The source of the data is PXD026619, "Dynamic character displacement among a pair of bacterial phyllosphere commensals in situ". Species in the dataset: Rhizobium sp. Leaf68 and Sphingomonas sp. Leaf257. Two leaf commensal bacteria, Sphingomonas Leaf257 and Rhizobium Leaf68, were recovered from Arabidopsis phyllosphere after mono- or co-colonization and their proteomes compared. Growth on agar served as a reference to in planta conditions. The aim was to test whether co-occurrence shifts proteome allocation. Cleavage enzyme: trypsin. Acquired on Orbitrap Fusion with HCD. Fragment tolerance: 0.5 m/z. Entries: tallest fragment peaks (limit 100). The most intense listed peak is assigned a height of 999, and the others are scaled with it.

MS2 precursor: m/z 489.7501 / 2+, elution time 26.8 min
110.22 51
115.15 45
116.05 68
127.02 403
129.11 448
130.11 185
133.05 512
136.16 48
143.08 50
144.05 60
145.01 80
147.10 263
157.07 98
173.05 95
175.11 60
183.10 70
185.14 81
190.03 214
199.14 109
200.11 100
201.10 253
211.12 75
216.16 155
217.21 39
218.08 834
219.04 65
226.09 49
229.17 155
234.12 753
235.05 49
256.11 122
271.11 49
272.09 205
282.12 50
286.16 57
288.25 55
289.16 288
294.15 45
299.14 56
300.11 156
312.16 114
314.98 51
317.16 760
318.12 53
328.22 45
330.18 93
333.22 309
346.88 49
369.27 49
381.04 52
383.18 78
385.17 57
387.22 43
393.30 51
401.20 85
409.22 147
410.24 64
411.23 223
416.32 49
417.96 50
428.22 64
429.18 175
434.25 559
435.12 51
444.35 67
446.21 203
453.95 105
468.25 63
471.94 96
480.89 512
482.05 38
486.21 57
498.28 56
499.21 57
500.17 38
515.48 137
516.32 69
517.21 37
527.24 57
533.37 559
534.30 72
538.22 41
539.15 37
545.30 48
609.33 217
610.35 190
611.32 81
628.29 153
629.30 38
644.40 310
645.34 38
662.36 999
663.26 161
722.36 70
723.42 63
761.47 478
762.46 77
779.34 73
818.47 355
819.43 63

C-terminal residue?
Lysine (K).

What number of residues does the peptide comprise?
A total of 9 residues.

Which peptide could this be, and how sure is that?
C[Carbamidomethyl]GVEVTVSK
Assignment confidence: almost certain, 99%
Also possible: none

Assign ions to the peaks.
147.10 → y1
234.12 → y2
333.22 → y3
434.25 → y4
533.37 → y5
662.36 → y6
761.47 → y7
818.47 → y8
218.08 → b2
317.16 → b3
446.21 → b4
545.30 → b5
129.11 → y1-H2O
216.16 → y2-H2O
416.32 → y4-H2O
299.14 → b3-H2O
428.22 → b4-H2O
527.24 → b5-H2O
628.29 → b6-H2O
133.05 → a1
190.03 → a2
289.16 → a3
480.89 → precursor-H2O^2
435.12 → y4 isotope
534.30 → y5 isotope
629.30 → b6-H2O isotope
663.26 → y6 isotope
762.46 → y7 isotope
819.43 → y8 isotope

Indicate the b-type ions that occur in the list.
b2, b3, b4 and b5.

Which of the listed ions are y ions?
y1, y2, y3, y4, y5, y6, y7 and y8.

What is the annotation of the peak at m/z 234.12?
m/z: 234.12 | Ion: y2 | Description: the last 2 residues (SK), charge 1+